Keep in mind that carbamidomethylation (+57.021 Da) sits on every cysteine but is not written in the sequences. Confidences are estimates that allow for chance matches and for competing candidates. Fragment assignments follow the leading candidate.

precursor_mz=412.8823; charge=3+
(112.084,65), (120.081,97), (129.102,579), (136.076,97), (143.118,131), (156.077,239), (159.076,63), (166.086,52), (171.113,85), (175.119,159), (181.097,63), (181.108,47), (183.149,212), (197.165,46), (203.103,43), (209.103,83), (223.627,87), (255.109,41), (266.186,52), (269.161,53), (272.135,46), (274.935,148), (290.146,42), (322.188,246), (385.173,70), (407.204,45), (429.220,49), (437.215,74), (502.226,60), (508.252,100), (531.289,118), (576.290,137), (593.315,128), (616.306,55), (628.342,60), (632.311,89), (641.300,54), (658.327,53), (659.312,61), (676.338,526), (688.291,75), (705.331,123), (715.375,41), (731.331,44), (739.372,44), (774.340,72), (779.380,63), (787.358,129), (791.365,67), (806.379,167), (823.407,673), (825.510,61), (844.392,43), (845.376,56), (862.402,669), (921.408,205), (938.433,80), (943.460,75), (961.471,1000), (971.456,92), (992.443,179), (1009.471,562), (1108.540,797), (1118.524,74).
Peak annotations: 166.086 [y1+ +F], 322.188 [y2+ +R], 437.215 [y3+ +D], 593.315 [y4+ +R], 823.407 [y6+ +TE], 938.433 [y7+ +D], 1009.471 [y8+ +A], 1108.540 [y9+ +V], 576.290 [y4-NH3+], 705.331 [y5-NH3+], 806.379 [y6-NH3+], 921.408 [y7-NH3+], 992.443 [y8-NH3+], 407.204 [parent-NH3+++], 502.226 [int. DTER], 120.081 [imm F]
Peptide: KVADTERDRF
Estimated confidence: 99%
Modifications: none
Formula: C52H85N17O18
Calculated mass: 1235.6258 Da
Precursor mass error: -0.6 ppm
Share of listed intensity explained: 37%
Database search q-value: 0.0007
Protein match: Protein disulfide-isomerase (pdi-3, G5ED07)
Location: 167-176
Taxon: Caenorhabditis elegans
Order not shown by the fragments: T5-E6

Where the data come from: The sample material stems from Caenorhabditis elegans. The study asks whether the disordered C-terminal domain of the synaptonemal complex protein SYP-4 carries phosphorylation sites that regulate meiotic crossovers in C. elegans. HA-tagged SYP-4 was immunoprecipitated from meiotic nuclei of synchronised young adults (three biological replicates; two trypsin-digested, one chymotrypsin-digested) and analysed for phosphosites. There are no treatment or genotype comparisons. The sample: strain: syp-4::ha(ie29); gfp::cosa-1(meIs8); genotype: HA-tagged SYP-4, GFP-tagged COSA-1; material: meiotic nuclei from germline; time: young adult (48 hours after L1); medium: peptone-enriched nematode growth medium with E. coli OP50; treatment: bait: anti-HA antibody (SYP-4::HA); extract: anti-HA immunoprecipitation, in-gel digestion. Cleaved with chymotrypsin.